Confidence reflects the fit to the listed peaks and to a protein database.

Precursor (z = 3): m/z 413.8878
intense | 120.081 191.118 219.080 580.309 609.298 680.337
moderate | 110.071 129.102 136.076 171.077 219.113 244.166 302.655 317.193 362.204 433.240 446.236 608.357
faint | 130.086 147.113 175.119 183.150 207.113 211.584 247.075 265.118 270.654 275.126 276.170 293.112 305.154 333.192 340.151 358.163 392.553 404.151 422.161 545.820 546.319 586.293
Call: HHM[+15.9949]PIFKWK
P(correct): 99%
Mods: oxidation on M3; Calculated mass: 1238.6383 Da; Matched intensity: 28%; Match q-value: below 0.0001; Protein: Uncharacterized protein (Amuc_1704, B2UMG6); Protein positions: 359-367; Taxon: Akkermansia muciniphila; Order not shown by the fragments: P4-I5, F6-K7
Annotation: {"immonium H": 110.071, "immonium F": 120.081, "y1-18": 129.102, "y1-17": 130.086, "y1": 147.113, "b3^2": 211.584, "b2": 275.126, "y2": 333.192, "b3-64": 358.163, "precursor-64^3": 392.553, "b3-18": 404.151, "b3": 422.161, "y4": 608.357}
Probably mixed in: FAYEAAR (2+), giving y1 175.119, b2 219.113, y3 317.193, y4 446.236, y5 609.298, y6 680.337

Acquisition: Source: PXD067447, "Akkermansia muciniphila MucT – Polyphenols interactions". The sample was prepared from Akkermansia muciniphila ATCC BAA-835. The sample: strain: MucT (ATCC BAA-835); material: cells; medium: basal medium; treatment: vehicle control; time: 21 h. The proteins were cleaved with trypsin. The mass spectrometer used was Orbitrap Exploris 480, with HCD as the fragmentation method.